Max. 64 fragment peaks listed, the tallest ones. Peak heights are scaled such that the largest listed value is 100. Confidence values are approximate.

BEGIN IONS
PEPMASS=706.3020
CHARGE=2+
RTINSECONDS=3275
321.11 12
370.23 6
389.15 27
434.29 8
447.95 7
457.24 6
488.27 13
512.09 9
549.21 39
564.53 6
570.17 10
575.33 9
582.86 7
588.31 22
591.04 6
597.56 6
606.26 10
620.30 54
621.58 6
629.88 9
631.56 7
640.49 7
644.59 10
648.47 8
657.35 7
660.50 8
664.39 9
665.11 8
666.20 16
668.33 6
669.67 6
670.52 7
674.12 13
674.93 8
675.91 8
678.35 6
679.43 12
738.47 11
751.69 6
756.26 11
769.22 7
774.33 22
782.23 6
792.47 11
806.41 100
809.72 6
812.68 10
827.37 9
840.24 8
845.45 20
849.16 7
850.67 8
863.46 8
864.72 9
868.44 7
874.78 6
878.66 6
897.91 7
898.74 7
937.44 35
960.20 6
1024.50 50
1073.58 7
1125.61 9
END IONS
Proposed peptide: GGDGTSMWADLC[Propionamide]K
P(correct): 0.75
Ions assigned: 321.11: y2, 434.29: y3, 549.21: y4, 620.30: y5, 806.41: y6, 937.44: y7, 1024.50: y8, 1125.61: y9, 606.26: b7, 863.46: b9, 370.23: b5-H2O, 457.24: b6-H2O, 588.31: b7-H2O, 774.33: b8-H2O, 1073.58: b11-H2O

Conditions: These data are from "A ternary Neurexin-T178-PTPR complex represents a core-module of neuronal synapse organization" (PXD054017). Species in the dataset: Mus musculus and Rattus norvegicus. Sample details: material: brain membrane fraction; treatment: affinity purification with anti-XKR6; method: Orbitrap Elite, CID top10. Proteins were digested with trypsin. Fragments were measured at unit resolution, so match them within 0.5 m/z.